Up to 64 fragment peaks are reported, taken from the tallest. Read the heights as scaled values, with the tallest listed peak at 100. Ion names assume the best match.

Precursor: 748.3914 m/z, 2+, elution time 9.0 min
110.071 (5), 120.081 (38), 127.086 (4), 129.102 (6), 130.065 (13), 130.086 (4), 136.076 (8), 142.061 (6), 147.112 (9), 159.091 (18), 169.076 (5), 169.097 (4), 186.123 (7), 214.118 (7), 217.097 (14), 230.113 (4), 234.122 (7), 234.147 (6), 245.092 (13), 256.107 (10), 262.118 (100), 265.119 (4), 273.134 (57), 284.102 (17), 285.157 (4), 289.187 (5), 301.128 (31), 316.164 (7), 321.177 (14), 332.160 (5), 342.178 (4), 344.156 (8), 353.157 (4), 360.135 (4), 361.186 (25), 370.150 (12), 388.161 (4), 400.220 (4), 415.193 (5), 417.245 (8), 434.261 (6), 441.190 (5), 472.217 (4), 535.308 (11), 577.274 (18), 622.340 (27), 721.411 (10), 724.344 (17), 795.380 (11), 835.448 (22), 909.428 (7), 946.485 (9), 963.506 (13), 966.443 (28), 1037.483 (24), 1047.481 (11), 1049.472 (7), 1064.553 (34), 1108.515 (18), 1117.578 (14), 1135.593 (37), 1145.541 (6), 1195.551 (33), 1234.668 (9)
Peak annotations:
  147.112 y1
  234.147 y2
  321.177 y3
  434.261 y4
  535.308 y5
  622.340 y6
  721.411 y7
  835.448 y8
  963.506 y9
  1064.553 y10
  1135.593 y11
  1234.668 y12
  262.118 b2
  361.186 b3
  129.102 y1-H2O
  130.086 y1-NH3
  946.485 y9-NH3
  1117.578 y11-H2O
  245.092 b2-NH3
  344.156 b3-NH3
  415.193 b4-NH3
  234.122 a2
  186.123 int. NV-CO
  214.118 int. NV
  230.113 int. TQ
  285.157 int. NVA
  342.178 int. QNV
  400.220 int. VATQ
  120.081 F immonium
What it could be:
1) FNVATQNVSTLSSK - very high, 99%
PTMs: none; Precursor mass error: +0.3 ppm; Explained intensity: 51%; Bond coverage: 12 of 13; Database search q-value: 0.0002; Order not shown by the fragments: F1-N2
Further peaks fit a co-eluting peptide: NWSAAGNAFC(cam)QAAK [z=2] - y3 289.187, b2 301.128, b3 388.161, y4 417.245, y5 577.274, y6 724.344, y7 795.380, y8 909.428, y9 966.443, y10 1037.483, y11 1108.515, y12 1195.551

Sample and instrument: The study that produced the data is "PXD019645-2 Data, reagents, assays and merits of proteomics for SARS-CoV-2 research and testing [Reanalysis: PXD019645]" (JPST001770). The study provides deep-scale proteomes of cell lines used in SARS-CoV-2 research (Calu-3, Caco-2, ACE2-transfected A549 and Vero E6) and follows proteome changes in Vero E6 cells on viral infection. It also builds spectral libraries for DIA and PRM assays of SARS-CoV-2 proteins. The protein sample was treated with trypsin for digestion. Which instrument? Orbitrap Fusion Lumos.